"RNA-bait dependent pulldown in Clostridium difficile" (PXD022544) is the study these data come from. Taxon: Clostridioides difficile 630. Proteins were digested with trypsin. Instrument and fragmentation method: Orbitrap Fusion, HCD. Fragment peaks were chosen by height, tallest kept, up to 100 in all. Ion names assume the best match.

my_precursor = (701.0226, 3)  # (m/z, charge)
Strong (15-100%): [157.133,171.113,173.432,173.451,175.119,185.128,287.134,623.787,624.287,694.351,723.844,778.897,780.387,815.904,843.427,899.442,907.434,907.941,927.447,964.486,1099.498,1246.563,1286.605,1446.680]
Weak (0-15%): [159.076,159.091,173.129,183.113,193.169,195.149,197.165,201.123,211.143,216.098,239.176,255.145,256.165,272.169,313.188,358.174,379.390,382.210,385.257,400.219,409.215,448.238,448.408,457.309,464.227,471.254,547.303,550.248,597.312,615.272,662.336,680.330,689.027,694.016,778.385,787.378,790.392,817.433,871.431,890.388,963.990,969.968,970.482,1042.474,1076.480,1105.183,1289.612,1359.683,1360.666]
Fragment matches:
157.133	a2
185.128	b2
1246.563	y11
927.447	y8
1099.498	y10
624.287	y11 2+ M+1
287.134	int. ASQ
1446.680	y13
723.844	y13 2+
623.787	y11 2+
175.119	y1
780.387	y14 2+
815.904	y15 2+
790.392	y7
547.303	y5
256.165	b3
358.174	int. ASQA
680.330	y12 2+
464.227	y8 2+
662.336	y6
448.238	y4
871.431	y16-NH3 2+
615.272	y11-NH3 2+
1042.474	y9
400.219	int. LASQ
550.248	y10 2+
471.254	b5
313.188	int. QAL
Assignment: ALASQALSIFGDHQDVMAAR
Confidence in the match: very high
Competing matches: none
Explained intensity: 40%; Taxon: Clostridioides difficile; Precursor neutral mass: 2100.046 Da; Residues whose order the peaks leave open: A1-L2, S4-Q5, M17-A19